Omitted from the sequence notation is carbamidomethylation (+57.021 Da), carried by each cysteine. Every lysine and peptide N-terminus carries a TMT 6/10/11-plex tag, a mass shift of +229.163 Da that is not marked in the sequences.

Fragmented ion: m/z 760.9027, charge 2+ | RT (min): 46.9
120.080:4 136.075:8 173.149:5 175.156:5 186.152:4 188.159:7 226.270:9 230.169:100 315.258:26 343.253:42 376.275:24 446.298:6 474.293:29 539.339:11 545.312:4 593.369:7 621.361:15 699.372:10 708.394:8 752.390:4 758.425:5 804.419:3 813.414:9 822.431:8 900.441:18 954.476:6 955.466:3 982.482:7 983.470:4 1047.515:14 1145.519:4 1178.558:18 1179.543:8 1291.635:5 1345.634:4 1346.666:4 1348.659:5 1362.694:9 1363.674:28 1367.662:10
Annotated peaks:
376.28: y1
539.34: y2
699.37: y3
813.41: y4
900.44: y5
1047.52: y6
1178.56: y7
343.25: b1
474.29: b2
621.36: b3
708.39: b4
822.43: b5
982.48: b6
1145.52: b7
804.42: b5-18
315.26: a1
446.30: a2
593.37: a3
954.48: a6
752.39: p-17^2+
120.08: imm F
136.08: imm Y
230.17: intact tag
Best match: LMFSNCYK (confidence 99%)
Modifications: only the fixed ones
Precursor mass error: -1.6 ppm
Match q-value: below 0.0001
Order taken from the database: none

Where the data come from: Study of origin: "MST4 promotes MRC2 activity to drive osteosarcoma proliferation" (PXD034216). Sample source (organism): Homo sapiens. Recorded for this sample: strain: SaOS-2; material: osteosarcoma cells; tmt mix: MST4 overexpression and empty vector control, three replicates each. Protease for the digest: trypsin. Acquisition: HCD on Orbitrap Fusion.